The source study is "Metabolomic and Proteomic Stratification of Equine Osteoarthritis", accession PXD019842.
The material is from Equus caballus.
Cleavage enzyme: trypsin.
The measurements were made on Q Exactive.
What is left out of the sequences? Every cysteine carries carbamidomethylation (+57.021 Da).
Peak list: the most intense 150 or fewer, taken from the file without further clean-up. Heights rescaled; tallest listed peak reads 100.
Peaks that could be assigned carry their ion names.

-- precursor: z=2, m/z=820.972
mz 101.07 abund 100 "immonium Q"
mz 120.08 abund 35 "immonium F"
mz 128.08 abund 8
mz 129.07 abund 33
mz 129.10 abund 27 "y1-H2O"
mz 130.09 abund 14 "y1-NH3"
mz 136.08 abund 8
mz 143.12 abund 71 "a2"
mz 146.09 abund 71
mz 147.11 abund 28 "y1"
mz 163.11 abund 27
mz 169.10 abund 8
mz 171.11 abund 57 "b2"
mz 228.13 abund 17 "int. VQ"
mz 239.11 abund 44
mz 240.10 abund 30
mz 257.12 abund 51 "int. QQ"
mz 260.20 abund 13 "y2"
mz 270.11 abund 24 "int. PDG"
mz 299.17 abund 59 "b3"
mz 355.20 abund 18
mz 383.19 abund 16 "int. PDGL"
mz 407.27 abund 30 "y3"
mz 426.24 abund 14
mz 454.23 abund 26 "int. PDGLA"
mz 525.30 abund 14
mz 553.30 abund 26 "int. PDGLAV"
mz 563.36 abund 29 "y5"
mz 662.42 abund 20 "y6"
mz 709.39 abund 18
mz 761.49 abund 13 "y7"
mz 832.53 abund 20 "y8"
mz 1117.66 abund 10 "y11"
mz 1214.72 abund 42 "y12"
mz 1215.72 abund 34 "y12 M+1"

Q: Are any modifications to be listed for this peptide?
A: No, nothing to report.

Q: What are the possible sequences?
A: AVQQPDGLAVVGVFLK
P(correct): 99%